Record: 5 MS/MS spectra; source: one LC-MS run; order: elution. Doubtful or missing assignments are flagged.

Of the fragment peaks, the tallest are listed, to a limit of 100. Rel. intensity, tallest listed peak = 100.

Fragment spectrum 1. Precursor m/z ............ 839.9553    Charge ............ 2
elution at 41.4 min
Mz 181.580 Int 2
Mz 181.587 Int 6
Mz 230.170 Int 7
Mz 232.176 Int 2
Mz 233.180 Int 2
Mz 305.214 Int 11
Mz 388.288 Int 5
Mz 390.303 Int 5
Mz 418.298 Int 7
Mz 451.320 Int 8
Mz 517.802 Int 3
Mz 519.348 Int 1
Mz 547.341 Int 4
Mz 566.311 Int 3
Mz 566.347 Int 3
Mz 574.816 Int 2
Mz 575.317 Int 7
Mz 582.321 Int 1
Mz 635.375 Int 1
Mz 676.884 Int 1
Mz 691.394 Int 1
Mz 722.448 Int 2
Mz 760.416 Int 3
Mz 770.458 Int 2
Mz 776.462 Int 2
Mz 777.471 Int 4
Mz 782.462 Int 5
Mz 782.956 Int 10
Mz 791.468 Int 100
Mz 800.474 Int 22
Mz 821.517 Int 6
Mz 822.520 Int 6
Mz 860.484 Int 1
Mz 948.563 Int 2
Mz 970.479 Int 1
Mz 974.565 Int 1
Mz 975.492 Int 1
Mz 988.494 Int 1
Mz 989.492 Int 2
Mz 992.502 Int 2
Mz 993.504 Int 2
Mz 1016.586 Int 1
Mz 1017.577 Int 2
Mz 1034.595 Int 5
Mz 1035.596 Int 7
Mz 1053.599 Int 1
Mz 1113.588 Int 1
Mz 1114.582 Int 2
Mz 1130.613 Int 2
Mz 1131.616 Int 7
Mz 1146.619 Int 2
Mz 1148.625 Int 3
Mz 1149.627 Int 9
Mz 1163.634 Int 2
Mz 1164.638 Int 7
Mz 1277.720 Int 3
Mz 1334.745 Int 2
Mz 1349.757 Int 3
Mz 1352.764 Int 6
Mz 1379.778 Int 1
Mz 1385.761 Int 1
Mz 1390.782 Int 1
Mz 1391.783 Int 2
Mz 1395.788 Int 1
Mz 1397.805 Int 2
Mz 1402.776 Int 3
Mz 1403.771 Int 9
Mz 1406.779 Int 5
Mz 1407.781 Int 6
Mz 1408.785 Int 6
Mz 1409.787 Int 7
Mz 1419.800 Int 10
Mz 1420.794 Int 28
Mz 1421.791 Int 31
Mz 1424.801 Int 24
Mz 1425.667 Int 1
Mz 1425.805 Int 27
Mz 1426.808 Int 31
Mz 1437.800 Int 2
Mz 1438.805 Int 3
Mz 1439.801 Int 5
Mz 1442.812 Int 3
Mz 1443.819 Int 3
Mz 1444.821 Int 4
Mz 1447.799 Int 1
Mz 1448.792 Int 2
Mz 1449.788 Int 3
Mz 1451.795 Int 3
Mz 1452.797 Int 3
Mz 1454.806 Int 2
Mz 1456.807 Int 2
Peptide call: [TMTpro]-IESGS[Phospho]VRDK[TMTpro]
Confidence: 0.85
Not ruled out: [TMTpro]-IES[Phospho]GSVRDK[TMTpro] (prob. 0.05)
These differ only in where the modification sits.
Peak annotations, assuming the first: cleaved tag at 305.214; a1 at 390.303; b1 at 418.298; y1 at 451.320; y7-98(2+) at 517.802; a2 at 519.348; b2 at 547.341; y2 at 566.347; y8-98(2+) at 582.321; b4 at 691.394; y3 at 722.448; b5-98 at 760.416; y4 at 821.517; y7-98 at 1034.595; b8-98 at 1130.613; y8-98 at 1163.634

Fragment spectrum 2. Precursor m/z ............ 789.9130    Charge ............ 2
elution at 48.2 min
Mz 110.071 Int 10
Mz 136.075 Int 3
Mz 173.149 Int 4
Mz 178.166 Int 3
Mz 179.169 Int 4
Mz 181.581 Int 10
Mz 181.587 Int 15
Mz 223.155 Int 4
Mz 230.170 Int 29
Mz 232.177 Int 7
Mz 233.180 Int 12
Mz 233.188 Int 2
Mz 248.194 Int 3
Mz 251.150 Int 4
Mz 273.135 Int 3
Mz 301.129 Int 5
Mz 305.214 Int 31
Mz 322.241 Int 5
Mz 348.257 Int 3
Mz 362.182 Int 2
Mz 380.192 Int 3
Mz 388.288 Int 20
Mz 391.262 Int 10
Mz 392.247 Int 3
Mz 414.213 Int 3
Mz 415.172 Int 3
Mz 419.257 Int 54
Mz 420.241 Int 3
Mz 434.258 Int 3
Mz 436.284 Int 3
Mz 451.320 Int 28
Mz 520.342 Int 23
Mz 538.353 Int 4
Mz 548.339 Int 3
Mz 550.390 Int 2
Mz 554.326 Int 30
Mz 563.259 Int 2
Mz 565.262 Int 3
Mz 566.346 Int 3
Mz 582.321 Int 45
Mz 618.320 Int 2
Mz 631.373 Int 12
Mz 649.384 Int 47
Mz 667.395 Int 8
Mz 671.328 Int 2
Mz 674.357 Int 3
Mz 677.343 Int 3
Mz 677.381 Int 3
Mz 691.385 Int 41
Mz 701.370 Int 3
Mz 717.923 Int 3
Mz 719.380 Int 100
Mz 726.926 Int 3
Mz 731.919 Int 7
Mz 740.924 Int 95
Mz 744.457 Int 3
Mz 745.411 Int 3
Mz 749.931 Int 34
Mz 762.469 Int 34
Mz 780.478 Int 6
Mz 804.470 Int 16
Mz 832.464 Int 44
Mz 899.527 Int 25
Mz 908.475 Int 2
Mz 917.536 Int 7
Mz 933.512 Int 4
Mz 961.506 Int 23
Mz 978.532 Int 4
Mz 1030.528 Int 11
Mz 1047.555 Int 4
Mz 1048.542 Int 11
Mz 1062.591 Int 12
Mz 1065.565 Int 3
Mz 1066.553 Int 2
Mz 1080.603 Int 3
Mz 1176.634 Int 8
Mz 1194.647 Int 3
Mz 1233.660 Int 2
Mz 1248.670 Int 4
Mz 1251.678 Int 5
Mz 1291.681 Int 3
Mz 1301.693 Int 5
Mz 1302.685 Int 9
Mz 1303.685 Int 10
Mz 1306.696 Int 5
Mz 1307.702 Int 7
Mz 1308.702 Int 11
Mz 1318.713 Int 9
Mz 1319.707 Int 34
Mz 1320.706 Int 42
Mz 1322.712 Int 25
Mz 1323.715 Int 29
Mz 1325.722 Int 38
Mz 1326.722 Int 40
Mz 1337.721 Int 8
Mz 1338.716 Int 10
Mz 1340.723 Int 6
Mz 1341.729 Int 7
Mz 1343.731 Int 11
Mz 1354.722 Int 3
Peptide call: [TMTpro]-NYHIES[Phospho]K[TMTpro]
Confidence: 0.99
Not ruled out: nothing close
Peak annotations: immonium H at 110.071; immonium Y at 136.075; internal HI-28 at 223.155; internal HI at 251.150; internal YH-28 at 273.135; internal YH at 301.129; cleaved tag at 305.214; internal HIE-18 at 362.182; internal HIE at 380.192; a1 at 391.262; internal YHI at 414.213; b1 at 419.257; y1 at 451.320; y2-98 at 520.342; a2 at 554.326; b2 at 582.321; y2 at 618.320; y3-98 at 649.384; a3 at 691.385; b3-18 at 701.370; b3 at 719.380; precursor-98(2+) at 740.924; y4-98 at 762.469; a4 at 804.470; b4 at 832.464; y5-98 at 899.527; a5 at 933.512; b5 at 961.506; b6-98 at 1030.528; y6-98 at 1062.591

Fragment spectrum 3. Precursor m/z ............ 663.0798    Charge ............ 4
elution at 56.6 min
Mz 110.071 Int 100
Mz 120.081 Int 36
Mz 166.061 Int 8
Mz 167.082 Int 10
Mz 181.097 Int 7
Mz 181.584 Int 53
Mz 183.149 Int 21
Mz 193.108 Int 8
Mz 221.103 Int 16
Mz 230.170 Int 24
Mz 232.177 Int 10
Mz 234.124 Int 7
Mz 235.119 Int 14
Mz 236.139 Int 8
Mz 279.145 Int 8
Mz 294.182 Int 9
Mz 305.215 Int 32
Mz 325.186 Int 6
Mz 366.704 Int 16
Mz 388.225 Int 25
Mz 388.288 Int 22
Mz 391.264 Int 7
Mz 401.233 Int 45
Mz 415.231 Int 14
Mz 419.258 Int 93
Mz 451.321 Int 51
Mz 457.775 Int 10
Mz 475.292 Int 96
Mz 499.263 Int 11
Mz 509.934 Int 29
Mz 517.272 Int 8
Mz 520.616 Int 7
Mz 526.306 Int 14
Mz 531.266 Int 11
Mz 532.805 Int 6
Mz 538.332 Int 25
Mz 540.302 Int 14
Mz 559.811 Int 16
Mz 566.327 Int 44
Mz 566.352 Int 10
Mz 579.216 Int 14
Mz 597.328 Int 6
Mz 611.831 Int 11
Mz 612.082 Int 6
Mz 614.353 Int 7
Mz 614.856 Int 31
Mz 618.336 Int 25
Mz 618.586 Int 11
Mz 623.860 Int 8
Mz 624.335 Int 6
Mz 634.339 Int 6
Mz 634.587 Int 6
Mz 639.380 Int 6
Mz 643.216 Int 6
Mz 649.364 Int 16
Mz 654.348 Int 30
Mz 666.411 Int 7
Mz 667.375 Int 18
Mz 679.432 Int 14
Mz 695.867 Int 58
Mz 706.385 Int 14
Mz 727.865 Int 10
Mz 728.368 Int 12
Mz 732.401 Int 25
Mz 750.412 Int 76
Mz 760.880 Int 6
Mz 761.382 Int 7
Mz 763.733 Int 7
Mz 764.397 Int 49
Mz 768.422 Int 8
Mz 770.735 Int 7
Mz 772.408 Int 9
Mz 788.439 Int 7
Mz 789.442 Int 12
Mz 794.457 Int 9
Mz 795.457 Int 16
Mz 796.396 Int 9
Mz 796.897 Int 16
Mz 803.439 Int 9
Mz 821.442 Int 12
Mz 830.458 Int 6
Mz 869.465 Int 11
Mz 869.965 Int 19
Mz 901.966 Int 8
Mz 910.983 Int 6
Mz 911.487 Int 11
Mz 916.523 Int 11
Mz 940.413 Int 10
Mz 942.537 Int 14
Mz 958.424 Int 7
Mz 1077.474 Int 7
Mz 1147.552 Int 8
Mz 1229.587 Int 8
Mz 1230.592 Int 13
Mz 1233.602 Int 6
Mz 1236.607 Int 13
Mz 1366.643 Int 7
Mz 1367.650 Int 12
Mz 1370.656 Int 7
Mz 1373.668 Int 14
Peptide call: [TMTpro]-NFTT[Phospho]PIHM[Oxidation]NEDNRIDK[TMTpro]
Confidence: 0.95
Not ruled out: nothing close
Peak annotations: immonium H at 110.071; immonium F at 120.081; cleaved tag at 305.215; a1 at 391.264; b1 at 419.258; y1 at 451.321; y5(2+) at 475.292; internal DNRI at 499.263; y10(3+) at 531.266; y6(2+) at 532.805; a2 at 538.332; b2 at 566.327; y2 at 566.352; y7(2+) at 597.328; a3 at 639.380; b3-18 at 649.364; y8(2+) at 654.348; b3 at 667.375; y3 at 679.432; y9-64(2+) at 695.867; y9(2+) at 727.865; y9(2+) iso1 at 728.368; b4-98 at 750.412; y10-64(2+) at 764.397; y10(2+) at 796.396; y10(2+) iso1 at 796.897

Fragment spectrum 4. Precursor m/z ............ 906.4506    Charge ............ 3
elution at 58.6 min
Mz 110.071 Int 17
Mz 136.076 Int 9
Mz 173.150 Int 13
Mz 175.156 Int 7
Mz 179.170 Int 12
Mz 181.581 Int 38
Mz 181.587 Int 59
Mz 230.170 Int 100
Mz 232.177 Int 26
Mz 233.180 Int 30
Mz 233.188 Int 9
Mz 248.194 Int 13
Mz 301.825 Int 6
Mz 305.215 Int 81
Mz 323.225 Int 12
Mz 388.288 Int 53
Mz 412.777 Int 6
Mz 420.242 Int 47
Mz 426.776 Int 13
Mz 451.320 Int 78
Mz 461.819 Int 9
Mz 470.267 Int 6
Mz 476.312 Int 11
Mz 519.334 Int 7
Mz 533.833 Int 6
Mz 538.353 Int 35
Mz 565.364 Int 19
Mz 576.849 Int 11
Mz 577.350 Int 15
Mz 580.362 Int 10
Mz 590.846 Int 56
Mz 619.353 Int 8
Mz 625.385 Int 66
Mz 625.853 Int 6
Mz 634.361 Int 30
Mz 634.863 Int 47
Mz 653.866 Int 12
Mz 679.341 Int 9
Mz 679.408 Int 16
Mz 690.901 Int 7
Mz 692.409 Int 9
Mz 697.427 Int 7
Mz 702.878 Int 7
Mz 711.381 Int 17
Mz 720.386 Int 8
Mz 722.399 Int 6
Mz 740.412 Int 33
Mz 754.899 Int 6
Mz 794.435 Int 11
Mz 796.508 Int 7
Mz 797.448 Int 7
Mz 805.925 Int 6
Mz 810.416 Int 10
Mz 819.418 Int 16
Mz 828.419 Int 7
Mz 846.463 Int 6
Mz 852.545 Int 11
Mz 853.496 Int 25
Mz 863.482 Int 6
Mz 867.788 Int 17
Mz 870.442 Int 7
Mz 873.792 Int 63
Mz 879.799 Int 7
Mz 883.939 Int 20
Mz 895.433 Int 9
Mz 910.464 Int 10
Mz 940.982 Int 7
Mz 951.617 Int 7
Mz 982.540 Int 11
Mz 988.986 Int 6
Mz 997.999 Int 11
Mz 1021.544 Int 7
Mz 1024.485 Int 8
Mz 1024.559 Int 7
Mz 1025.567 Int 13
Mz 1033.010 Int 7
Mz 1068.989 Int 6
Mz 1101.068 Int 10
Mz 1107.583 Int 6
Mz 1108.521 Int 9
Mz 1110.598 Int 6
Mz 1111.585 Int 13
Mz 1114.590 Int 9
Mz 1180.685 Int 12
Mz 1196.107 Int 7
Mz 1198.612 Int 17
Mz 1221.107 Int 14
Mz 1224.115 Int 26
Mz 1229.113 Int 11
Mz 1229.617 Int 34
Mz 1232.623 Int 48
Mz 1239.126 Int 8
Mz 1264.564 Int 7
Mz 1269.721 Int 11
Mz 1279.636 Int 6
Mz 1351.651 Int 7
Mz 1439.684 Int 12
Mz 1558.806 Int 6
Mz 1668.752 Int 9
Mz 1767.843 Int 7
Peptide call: [TMTpro]-DK[TMTpro]VNDGS[Phospho]DSEELDSSK[TMTpro]
Confidence: 0.98
Not ruled out: nothing close
Peak annotations: cleaved tag at 305.215; b1 at 420.242; b2(2+) at 426.776; y1 at 451.320; b3(2+) at 476.312; y2 at 538.353; b5(2+) at 590.846; b6(2+) at 619.353; y3 at 625.385; b7-98(2+) at 653.866; b8-98(2+) at 711.381; y4-18 at 722.399; y4 at 740.412; b9-98(2+) at 754.899; b10-98(2+) at 819.418; b2 at 852.545; y5 at 853.496; precursor-98(3+) at 873.792; b11-98(2+) at 883.939; b3 at 951.617; y6 at 982.540; b13-98(2+) at 997.999; y7 at 1111.585; b5 at 1180.685; y8 at 1198.612; y11-98 at 1439.684; y13-98 at 1668.752

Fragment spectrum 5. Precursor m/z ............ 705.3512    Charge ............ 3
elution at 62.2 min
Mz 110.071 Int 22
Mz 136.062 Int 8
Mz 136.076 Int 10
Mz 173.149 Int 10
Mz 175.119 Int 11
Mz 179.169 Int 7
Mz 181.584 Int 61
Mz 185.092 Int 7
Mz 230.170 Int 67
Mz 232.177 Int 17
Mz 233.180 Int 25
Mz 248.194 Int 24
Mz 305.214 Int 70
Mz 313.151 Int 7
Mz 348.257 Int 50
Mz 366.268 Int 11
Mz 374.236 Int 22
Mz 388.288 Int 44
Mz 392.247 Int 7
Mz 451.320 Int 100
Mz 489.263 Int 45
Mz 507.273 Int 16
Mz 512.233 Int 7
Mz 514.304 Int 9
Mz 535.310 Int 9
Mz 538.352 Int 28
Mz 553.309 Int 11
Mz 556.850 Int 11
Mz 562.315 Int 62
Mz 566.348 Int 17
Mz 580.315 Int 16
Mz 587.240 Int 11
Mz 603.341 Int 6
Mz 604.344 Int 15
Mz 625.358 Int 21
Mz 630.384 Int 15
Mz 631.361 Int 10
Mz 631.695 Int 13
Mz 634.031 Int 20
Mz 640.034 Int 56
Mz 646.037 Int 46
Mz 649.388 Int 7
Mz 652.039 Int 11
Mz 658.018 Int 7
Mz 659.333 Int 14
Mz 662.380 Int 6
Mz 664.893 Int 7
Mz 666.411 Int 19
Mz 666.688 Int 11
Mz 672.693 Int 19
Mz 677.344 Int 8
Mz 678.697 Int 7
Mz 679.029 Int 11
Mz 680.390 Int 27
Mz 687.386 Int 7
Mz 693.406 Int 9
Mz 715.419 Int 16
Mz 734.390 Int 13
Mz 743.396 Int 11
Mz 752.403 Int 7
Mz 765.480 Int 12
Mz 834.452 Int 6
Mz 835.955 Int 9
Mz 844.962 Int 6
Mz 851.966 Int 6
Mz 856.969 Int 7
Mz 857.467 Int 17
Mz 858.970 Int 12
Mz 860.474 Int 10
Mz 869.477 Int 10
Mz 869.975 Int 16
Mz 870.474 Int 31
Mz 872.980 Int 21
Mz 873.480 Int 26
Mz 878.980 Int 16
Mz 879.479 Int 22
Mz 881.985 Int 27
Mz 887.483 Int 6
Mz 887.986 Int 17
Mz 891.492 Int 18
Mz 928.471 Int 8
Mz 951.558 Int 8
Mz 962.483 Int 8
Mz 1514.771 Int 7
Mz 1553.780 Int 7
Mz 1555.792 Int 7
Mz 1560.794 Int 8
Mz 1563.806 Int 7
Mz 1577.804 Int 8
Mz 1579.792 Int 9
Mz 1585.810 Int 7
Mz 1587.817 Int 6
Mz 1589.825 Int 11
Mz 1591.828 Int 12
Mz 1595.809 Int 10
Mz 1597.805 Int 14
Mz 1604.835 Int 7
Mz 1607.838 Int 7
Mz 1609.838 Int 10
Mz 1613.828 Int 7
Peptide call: [TMTpro]-SDT[Phospho]S[Phospho]FK[TMTpro]NDK[TMTpro]
Confidence: 0.50
Not ruled out: [TMTpro]-S[Phospho]DTS[Phospho]FK[TMTpro]NDK[TMTpro] (prob. 0.45)
These differ only in where the modification sits.
Peak annotations, assuming the first: cleaved tag at 305.214; b1 at 392.247; y1 at 451.320; b2-18 at 489.263; b2 at 507.273; y4(2+) at 556.850; y2 at 566.348; y5(2+) at 630.384; y3-18 at 662.380; y6-98(2+) at 664.893; precursor-98(3+) at 672.693; y3 at 680.390

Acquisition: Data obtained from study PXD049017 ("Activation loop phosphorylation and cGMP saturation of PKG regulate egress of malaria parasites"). The sample derives from Plasmodium falciparum 3D7. Recorded for this sample: strain: 3D7; material: schizonts; treatment: compound 2 for 2 h then washout for 15 min; extract: phosphopeptides (SMOAC TiO2 and Fe-NTA), high pH reversed-phase fraction; tmt mix: PKG-GFP control, pkg T695A and pkg T695E lines (rapamycin treated), 3 biological x 2 technical replicates; fraction: 4. The protease here was trypsin. Instrument: Orbitrap Eclipse, HCD.